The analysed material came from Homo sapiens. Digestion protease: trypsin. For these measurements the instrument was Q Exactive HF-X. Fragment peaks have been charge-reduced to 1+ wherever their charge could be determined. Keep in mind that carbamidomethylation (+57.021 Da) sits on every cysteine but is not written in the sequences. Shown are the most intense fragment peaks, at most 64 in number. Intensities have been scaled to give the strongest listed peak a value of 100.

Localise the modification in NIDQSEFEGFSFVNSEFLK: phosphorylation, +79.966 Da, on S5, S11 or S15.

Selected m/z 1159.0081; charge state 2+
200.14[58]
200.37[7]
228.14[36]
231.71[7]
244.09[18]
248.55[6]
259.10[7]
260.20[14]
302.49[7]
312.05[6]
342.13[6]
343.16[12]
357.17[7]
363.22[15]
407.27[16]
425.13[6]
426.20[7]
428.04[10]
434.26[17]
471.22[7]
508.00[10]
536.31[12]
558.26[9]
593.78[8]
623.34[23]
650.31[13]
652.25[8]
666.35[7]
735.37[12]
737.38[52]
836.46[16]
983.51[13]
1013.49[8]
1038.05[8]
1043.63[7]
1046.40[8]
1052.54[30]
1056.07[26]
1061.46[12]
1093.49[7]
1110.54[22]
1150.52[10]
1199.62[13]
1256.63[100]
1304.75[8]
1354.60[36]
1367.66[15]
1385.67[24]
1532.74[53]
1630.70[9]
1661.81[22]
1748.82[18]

The modification is on S11: NIDQSEFEGFS[Phospho]FVNSEFLK. For y5+ at 623.34, y6+ at 737.38 and y7+ at 836.46, S11 gives a match and placement on S15 gives none. With the modification on S11 there is a fit to b5+ at 558.26, y9+ at 1150.52 and y11+ at 1354.60; with it on S5 there is not.

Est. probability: 99%
Peak labels:
- y2+, 260.20
- y3+, 407.27
- y4+, 536.31
- y5+, 623.34
- y6+, 737.38
- y7+, 836.46
- y8+, 983.51
- y9+, 1150.52
- y11+, 1354.60
- y13+, 1630.70
- b2+, 228.14
- b3+, 343.16
- b4+, 471.22
- b5+, 558.26
- y9-H3PO4+, 1052.54
- y10-H3PO4+, 1199.62
- y11-H3PO4+, 1256.63
- y12-H3PO4+, 1385.67
- y13-H3PO4+, 1532.74
- y14-H3PO4+, 1661.81
- y15-H3PO4+, 1748.82
- y18-NH3++, 1093.49
- a2+, 200.14
- internal-DQ, 244.09